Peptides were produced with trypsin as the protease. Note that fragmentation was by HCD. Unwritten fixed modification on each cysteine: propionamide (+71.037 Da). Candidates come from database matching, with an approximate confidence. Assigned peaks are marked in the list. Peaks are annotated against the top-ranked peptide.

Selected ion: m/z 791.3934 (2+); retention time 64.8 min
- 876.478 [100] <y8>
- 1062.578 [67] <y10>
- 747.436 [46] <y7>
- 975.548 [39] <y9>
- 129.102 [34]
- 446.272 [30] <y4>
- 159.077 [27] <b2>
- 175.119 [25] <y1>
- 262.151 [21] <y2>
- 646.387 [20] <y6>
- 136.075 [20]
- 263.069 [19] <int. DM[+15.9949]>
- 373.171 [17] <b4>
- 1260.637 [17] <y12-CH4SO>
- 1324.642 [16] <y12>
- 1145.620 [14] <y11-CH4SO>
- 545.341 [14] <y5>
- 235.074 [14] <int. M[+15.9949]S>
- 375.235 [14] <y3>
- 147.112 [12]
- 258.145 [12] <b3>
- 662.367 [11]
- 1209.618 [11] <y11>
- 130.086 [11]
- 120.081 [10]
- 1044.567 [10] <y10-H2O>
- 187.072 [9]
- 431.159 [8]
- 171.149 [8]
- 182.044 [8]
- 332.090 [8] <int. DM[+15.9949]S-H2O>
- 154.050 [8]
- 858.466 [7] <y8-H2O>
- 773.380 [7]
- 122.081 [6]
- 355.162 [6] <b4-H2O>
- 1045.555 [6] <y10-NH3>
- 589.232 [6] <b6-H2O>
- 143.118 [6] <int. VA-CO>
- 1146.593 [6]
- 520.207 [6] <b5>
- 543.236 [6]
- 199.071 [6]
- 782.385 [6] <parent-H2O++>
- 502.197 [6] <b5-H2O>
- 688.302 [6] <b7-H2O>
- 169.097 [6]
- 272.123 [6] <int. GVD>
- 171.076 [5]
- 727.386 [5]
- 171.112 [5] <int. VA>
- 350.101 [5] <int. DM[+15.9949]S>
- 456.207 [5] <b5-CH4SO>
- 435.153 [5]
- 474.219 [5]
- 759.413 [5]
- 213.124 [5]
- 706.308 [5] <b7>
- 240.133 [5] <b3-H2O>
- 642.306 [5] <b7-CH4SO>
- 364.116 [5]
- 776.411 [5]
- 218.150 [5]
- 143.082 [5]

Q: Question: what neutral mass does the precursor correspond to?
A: Multiplying (m/z − 1.00728) by 2 gives a neutral mass of 1580.772 Da.

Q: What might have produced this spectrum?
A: TGVDM[+15.9949]SVETTVALSR, probability 0.99

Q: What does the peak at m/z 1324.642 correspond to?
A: mz=1324.642; ion=y12; description=the last 12 residues (DMSVETTVALSR), charge 1+

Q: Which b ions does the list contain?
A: b2, b3, b4, b5 and b7.

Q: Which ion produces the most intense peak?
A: The annotation at m/z 876.478 is y8, which stands for the last 8 residues (ETTVALSR), charge 1+.